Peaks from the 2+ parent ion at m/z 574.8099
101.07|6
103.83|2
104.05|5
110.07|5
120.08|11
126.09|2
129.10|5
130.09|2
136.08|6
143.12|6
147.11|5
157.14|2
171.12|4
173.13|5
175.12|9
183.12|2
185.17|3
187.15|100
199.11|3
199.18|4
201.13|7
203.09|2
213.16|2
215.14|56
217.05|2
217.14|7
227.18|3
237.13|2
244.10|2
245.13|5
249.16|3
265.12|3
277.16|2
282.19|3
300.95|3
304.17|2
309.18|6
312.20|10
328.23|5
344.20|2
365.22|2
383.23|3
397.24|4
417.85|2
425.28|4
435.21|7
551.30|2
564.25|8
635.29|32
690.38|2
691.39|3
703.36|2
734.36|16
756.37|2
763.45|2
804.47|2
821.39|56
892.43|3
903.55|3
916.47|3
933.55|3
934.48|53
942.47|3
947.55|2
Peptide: TLLSVAEMER [0.99]
Mods: none
Error: +12.6 ppm
Explained intensity: 72%
Cleavages seen: 8 of 9
Ions assigned:
104.05	M immonium
143.12	internal VA-CO
171.12	internal VA
173.13	internal LS-CO
175.12	y1
183.12	internal LS-H2O
187.15	a2
199.18	internal LL-CO
201.13	internal LS
215.14	b2
227.18	internal LL
304.17	y2
328.23	b3
435.21	y3
564.25	y4
635.29	y5
734.36	y6
821.39	y7
916.47	y8-H2O
934.48	y8

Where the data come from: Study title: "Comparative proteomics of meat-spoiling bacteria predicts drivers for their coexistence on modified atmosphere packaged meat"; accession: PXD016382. enzyme=trypsin. Fragmentation by HCD; spectra measured on Q Exactive HF-X.